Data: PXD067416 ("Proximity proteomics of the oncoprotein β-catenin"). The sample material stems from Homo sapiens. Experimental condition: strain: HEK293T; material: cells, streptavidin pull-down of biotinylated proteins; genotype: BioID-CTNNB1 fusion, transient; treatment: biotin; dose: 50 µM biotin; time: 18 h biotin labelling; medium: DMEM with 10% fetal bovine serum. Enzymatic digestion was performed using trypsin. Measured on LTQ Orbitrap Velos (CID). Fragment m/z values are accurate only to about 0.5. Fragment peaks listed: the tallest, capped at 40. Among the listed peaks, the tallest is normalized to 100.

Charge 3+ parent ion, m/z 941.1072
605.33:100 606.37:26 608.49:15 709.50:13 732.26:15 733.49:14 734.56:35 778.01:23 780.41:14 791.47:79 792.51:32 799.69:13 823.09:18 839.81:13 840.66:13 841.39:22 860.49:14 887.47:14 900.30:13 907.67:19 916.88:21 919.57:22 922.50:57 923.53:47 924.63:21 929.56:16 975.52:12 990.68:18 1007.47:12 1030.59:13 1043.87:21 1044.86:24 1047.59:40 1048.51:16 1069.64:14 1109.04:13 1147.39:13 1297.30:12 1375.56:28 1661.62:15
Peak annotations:
y(5) 605.33
y(6) 734.56
y(7) 791.47
y(8) 919.57
y(9) 990.68
y(10) 1047.59
y(15)^2+ 780.41
b(6) 732.26
b(8) 975.52
b(10) 1147.39
b(12) 1375.56
b(16)^2+ 887.47
b(20)^2+ 1043.87
y(10)-NH3 1030.59
y(5) isotope 606.37
y(7) isotope 792.51
y(10) isotope 1048.51
Candidates:
1. TEPM(ox)AWNETADLGLDIGAQGEPLGYR selected as M+1	85%
Explained intensity: 53% | Bond coverage: 11 of 25 | Protein: Catenin beta-1 (CTNNB1, P35222) | Protein's organism: Homo sapiens | Residues the ladder does not order: T1-W6, N7-E8, T9-A10, G13-I16, P22-R26